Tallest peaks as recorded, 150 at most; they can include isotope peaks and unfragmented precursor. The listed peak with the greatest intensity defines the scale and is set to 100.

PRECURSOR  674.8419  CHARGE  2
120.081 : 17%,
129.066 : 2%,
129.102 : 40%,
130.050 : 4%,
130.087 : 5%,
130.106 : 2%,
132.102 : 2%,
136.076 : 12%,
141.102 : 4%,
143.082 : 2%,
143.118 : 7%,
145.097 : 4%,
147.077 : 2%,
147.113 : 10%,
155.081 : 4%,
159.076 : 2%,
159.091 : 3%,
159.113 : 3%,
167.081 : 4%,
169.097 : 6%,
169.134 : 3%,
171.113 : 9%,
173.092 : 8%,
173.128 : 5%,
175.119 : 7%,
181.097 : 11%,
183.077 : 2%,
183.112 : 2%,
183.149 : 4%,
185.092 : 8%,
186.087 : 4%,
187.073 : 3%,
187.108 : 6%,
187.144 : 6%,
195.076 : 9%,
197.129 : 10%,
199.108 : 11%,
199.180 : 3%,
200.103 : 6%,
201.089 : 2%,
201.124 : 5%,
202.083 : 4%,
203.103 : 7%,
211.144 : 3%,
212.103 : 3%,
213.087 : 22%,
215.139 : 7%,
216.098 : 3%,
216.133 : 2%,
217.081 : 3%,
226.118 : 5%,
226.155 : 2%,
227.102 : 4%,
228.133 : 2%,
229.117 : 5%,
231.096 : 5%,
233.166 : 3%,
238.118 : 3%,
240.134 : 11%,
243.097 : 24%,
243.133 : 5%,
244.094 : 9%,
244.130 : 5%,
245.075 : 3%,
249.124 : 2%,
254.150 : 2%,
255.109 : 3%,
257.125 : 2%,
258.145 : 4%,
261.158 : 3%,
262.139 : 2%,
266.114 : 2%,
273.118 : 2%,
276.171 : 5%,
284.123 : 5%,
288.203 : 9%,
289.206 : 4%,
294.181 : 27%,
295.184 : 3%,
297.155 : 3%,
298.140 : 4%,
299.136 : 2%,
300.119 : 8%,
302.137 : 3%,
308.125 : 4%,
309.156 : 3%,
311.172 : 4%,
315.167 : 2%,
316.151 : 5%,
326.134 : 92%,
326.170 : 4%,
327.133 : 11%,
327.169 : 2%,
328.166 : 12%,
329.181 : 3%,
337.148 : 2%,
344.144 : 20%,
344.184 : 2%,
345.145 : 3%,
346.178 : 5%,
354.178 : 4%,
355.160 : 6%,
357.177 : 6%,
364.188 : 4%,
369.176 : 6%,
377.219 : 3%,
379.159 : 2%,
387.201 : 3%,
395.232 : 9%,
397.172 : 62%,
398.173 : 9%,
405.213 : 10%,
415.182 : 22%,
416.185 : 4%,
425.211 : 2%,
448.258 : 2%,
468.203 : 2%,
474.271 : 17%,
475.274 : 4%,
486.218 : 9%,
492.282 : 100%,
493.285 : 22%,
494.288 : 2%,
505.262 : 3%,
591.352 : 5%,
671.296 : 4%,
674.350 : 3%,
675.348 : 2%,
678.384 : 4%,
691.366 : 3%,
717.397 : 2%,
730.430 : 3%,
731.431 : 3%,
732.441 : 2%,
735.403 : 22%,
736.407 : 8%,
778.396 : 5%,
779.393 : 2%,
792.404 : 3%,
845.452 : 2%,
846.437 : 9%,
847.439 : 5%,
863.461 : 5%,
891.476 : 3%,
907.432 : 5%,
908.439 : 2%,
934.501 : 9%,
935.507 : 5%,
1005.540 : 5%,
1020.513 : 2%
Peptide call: (+42.01)-AETAAQGSVPTFK (0.99)
Matched intensity: 69%; Bond coverage: 11 of 12; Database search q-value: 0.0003
Matched peaks: 492.28 -> y4 | 326.13 -> b3-H2O | 397.17 -> b4-H2O | 129.10 -> y1-H2O | 294.18 -> y2 | 243.10 -> b2 | 213.09 -> internal ET-H2O | 415.18 -> b4 | 735.40 -> y7 | 493.29 -> y4 isotope | 344.14 -> b3 | 474.27 -> y4-H2O | 120.08 -> imm(F) | 328.17 -> internal PTF-H2O | 181.10 -> internal PT-H2O | 199.11 -> internal PT | 197.13 -> internal VP | 147.11 -> y1 | 398.17 -> b4-H2O isotope | 846.44 -> y8-NH3 | 934.50 -> y9 | 486.22 -> b5 | 171.11 -> internal PT-CO | 395.23 -> y3 | 173.09 -> internal TA | 736.41 -> y7 isotope | 203.10 -> internal ET-CO | 187.11 -> internal SV | 169.10 -> internal SV-H2O | 200.10 -> internal AQ | 244.13 -> internal TAA | 284.12 -> internal ETA-H2O | 130.09 -> y1-NH3 | 591.35 -> y5 | 226.12 -> internal TAA-H2O | 316.15 -> a3 | 276.17 -> y2-H2O | 231.10 -> internal ET | 346.18 -> internal PTF | 935.51 -> y9 isotope | 1005.54 -> y10 | 847.44 -> y8-NH3 isotope | 863.46 -> y8 | 475.27 -> y4-H2O isotope | 145.10 -> internal TA-CO | 416.19 -> b4 isotope | 671.30 -> b7 | 678.38 -> y6 | 155.08 -> internal TA-H2O | 186.09 -> internal QG | 255.11 -> internal QGS-H2O | 295.18 -> y2 isotope | 169.13 -> internal VP-CO | 377.22 -> y3-H2O | 345.15 -> b3 isotope | 159.11 -> internal SV-CO | 302.14 -> internal ETA | 130.11 -> y1-H2O isotope | 143.08 -> internal AA | 273.12 -> internal QGS | 468.20 -> b5-H2O | 494.29 -> y4 2nd isotope | 845.45 -> y8-H2O | 249.12 -> internal TF | 257.13 -> internal AQG | 717.40 -> y7-H2O

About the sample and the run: The protease here was trypsin. The peptides were measured on Q Exactive.